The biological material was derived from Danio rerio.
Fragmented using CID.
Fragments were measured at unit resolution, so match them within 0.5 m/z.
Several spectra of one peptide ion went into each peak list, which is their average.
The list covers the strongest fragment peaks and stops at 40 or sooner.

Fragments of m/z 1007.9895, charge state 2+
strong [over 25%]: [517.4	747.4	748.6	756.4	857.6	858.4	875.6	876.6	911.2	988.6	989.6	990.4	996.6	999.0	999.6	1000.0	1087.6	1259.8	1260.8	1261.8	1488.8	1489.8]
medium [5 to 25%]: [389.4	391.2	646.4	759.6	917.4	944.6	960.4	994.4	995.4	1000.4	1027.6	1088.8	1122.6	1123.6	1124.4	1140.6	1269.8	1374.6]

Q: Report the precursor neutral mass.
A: 2013.964 Da, obtained as 2 × (m/z − 1.00728).

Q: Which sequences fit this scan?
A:
1. YSYLNDGDVIQTEGATLR (prob. 99%)

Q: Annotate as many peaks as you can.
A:
ion	m/z
y3	389.4
y5	517.4
y6	646.4
y7	747.4
y7 iso1	748.6
b6	756.4
y8	875.6
y8 iso1	876.6
y9	988.6
y9 iso1	989.6
parent-18^2	999.0
b9	1027.6
y10	1087.6
b10-18	1122.6
b10	1140.6
y12	1259.8
y12 iso1	1260.8
y14	1488.8
y14 iso1	1489.8

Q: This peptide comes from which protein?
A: Endoribonuclease LACTB2 (lactb2, Q6NYF0), residues 121 to 138.